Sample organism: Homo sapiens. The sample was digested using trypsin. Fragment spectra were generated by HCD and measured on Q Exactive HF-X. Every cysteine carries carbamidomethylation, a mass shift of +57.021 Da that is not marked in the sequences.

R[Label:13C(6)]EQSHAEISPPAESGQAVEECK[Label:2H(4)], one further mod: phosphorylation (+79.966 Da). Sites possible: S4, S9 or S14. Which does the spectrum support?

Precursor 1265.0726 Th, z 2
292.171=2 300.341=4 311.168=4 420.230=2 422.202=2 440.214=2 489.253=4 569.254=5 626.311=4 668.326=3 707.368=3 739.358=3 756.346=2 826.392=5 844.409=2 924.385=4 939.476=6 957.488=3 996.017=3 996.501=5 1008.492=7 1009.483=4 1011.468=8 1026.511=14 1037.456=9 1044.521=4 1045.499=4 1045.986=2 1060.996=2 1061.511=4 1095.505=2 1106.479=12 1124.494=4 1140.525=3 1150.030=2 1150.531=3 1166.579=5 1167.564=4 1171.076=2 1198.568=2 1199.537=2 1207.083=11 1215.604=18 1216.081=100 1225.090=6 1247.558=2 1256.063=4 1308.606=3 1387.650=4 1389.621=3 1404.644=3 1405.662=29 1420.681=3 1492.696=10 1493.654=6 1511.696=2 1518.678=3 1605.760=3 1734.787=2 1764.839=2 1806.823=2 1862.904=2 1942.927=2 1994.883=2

It is on S4, making the peptide R[Label:13C(6)]EQS[Phospho]HAEISPPAESGQAVEECK[Label:2H(4)]. Putting the modification on S4 matches b(7) at 924.385, b(8) at 1037.456 and y(14) at 1492.696; putting it on S9 does not. Looking at b(8) at 1037.456, y(13) at 1405.662 and y(14) at 1492.696, the match is with S4, not with S14.

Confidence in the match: 99%
Peak annotations: 292.17 (b(2)) | 311.17 (y(2)) | 420.23 (b(3)) | 422.20 (y(3)-H2O) | 440.21 (y(3)) | 489.25 (b(4)-H3PO4) | 569.25 (y(4)) | 626.31 (b(5)-H3PO4) | 668.33 (y(5)) | 739.36 (y(6)) | 826.39 (b(7)-H3PO4) | 924.39 (b(7)) | 939.48 (b(8)-H3PO4) | 1011.47 (y(9)) | 1026.51 (b(9)-H3PO4) | 1037.46 (b(8)) | 1061.00 (b(20)-H3PO4++) | 1106.48 (b(9)-H2O) | 1124.49 (b(9)) | 1140.53 (y(10)) | 1216.08 (prec-H3PO4++) | 1256.06 (prec-H2O++) | 1308.61 (y(12)) | 1387.65 (y(13)-H2O) | 1389.62 (b(12)) | 1405.66 (y(13)) | 1420.68 (b(13)-H3PO4) | 1492.70 (y(14)) | 1518.68 (b(13)) | 1605.76 (y(15)) | 1734.79 (y(16)) | 1862.90 (b(18)-H3PO4) | 1942.93 (y(18))